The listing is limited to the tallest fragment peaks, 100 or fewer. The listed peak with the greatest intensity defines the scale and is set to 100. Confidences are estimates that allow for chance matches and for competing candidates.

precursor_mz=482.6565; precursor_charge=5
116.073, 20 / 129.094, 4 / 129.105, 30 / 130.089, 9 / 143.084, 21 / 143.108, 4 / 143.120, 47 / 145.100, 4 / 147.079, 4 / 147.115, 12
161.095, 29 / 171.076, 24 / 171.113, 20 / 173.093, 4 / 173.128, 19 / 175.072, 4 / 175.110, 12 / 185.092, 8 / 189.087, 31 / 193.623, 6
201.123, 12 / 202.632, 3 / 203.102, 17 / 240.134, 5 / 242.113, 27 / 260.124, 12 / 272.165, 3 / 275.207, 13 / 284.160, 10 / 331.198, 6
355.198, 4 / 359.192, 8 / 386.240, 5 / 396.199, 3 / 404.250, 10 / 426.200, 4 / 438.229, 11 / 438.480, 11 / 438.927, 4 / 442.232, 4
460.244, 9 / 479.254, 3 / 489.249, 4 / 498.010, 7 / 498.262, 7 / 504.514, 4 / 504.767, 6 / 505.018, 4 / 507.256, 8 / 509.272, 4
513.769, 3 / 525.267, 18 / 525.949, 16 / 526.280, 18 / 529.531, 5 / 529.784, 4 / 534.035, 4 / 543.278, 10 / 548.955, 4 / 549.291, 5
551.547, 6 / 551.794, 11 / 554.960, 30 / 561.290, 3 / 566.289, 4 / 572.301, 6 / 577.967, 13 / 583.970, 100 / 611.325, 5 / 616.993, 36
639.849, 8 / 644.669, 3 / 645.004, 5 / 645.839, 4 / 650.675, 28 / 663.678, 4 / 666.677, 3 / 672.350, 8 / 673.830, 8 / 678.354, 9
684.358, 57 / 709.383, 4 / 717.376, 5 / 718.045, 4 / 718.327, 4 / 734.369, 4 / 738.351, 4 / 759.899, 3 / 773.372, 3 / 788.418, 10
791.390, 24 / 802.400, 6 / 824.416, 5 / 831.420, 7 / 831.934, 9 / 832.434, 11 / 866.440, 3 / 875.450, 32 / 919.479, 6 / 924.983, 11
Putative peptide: STAVTTVSSGTKEQIKGGTGDEKK [high, 99%]
Modified residues: none
Theoretical neutral mass: 2408.2395 Da
Backbone bonds with an ion: 15 of 23
Protein: Aminoacyl tRNA synthase complex-interacting multifunctional protein 1 (AIMP1, Q12904)
Protein's organism: Homo sapiens
Annotation:
y1-NH3+: 130.089
y1+: 147.115
a2+: 161.095
b2-H2O+: 171.076
internal-AV: 171.113
internal-TA: 173.093
internal-VT-CO: 173.128
internal-SS: 175.072
internal-TT-H2O: 185.092
b2+: 189.087
y3-H2O++: 193.623
internal-VT: 201.123
y3++: 202.632
internal-TT: 203.102
b3-H2O+: 242.113
b3+: 260.124
y2+: 275.207
a4+: 331.198
b4+: 359.192
y3-H2O+: 386.240
y8++: 396.199
y3+: 404.250
b5-H2O+: 442.232
b5+: 460.244
precursor-NH3^5: 479.254
y15+++: 525.949
y15+++ iso1: 526.280
b6-H2O+: 543.278
b12-H2O++: 551.794
y16+++: 554.960
b6+: 561.290
y11-NH3++: 572.301
y17+++: 583.970
y18+++: 616.993
y19+++: 650.675
y20+++: 684.358
y13++: 709.383
y21+++: 717.376
y7+: 734.369
y8-H2O+: 773.372
y15++: 788.418
y8+: 791.390
y16++: 831.934
y16++ iso1: 832.434
y17-H2O++: 866.440
y17++: 875.450
y9+: 919.479
y18++: 924.983

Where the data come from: The analysed material came from Homo sapiens. Method used for fragmentation: HCD.